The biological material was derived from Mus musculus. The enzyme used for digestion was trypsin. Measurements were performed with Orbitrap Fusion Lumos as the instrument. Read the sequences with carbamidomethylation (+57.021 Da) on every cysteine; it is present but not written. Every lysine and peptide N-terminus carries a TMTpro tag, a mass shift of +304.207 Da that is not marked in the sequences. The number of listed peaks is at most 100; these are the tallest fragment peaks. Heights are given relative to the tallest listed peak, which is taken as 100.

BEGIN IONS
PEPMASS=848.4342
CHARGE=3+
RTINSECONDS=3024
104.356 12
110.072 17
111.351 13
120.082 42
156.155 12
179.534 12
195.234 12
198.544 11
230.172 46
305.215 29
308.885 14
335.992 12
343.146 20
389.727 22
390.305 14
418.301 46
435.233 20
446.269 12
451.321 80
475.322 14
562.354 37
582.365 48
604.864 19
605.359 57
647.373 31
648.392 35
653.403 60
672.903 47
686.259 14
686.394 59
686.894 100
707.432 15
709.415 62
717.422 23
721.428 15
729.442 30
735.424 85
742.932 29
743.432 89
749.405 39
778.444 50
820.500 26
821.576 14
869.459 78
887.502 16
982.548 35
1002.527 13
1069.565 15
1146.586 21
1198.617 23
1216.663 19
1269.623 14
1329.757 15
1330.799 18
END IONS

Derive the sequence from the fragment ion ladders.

For the precursor at m/z 848.4342 in charge state 3+, the neutral mass is 2542.281 Da.

Reading the y ions from the C-terminus, with water plus a proton (19.018) as the start:
y1 451.321: +432.303 = K(+304.21)
y2 582.365: +131.044 = M
y3 653.403: +71.038 = A
y5 887.502: +234.099 = possibly A + Y, or F + S, or H + P
y6 1002.527: +115.025 = D
y8 1146.586: +144.059 = possibly G + S
How far from the last y ion to MH+? 1396.70 = a gap, left open

b series read N-terminus first; origin at a proton (1.007):
b1 418.301: +417.294 = L/I with the terminal +304.21
b2 475.322: +57.021 = G
b3 562.354: +87.032 = S
b4 709.415: +147.061 = F
b5 869.459: +160.044 = C(+57.02)
b6 982.548: +113.089 = L/I
b7 1069.565: +87.017 = S
b8 1198.617: +129.052 = E

Across the two ladders, b 1198.617 to the complement of y 1146.586: 199.09 = possibly A + Q

These steps get as far as LGSFCLSE{199.09}{144.059}D{234.099}AMK, leaving the gaps open. Leu and Ile weigh the same, so both are written L.

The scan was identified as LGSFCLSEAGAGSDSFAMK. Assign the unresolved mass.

- AGA: calculated 199.096, observed 199.09
- GS: calculated 144.053, observed 144.059
- SF: calculated 234.100, observed 234.099
Whole peptide: calculated 2542.269 Da, measured 2542.281.

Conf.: 99%
Fragment assignments: y1 at 451.321 | b5 at 869.459 | b4 at 709.415 | y3 at 653.403 | y2 at 582.365 | b1 at 418.301 | immonium F at 120.082 | b3 at 562.354 | b6 at 982.548 | cleaved tag at 305.215 | b8 at 1198.617 | y8 at 1146.586 | y5 at 887.502 | b7 at 1069.565 | b2 at 475.322 | a1 at 390.305 | y6 at 1002.527